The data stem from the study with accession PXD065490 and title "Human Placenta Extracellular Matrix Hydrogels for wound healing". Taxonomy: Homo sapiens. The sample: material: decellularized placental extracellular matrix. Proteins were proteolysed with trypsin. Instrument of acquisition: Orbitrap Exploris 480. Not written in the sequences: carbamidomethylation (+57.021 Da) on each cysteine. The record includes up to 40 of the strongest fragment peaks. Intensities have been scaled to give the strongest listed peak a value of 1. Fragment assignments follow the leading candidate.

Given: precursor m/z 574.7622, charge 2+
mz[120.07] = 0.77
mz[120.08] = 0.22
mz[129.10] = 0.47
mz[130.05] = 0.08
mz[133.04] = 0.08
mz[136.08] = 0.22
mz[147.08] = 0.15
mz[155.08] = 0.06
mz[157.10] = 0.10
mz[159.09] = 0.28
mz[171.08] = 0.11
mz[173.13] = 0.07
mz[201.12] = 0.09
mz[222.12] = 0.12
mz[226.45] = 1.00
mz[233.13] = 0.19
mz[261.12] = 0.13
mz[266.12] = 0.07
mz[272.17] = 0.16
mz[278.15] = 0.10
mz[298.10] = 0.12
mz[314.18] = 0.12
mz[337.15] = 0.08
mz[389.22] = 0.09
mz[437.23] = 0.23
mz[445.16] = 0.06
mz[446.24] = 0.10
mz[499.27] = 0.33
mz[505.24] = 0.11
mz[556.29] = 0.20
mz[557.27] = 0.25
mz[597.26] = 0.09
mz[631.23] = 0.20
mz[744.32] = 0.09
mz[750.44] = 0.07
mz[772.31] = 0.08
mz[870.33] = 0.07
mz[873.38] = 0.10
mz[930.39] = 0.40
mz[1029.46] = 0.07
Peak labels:
y(1): 120.07
b(3): 437.23
b(4): 597.26
b(5): 744.32
b(6): 873.38
b(7): 930.39
b(8): 1029.46
y(2)-H2O: 201.12
a(2): 272.17
internal-HCF: 445.16
imm(F): 120.08
imm(C(cam)): 133.04
imm(W): 159.09
Candidate: WIHCFEGVT (99%)
Theoretical neutral mass: 1147.5121 Da; Backbone bonds with an ion: 6 of 8; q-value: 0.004; Termini: one end was not made by the enzyme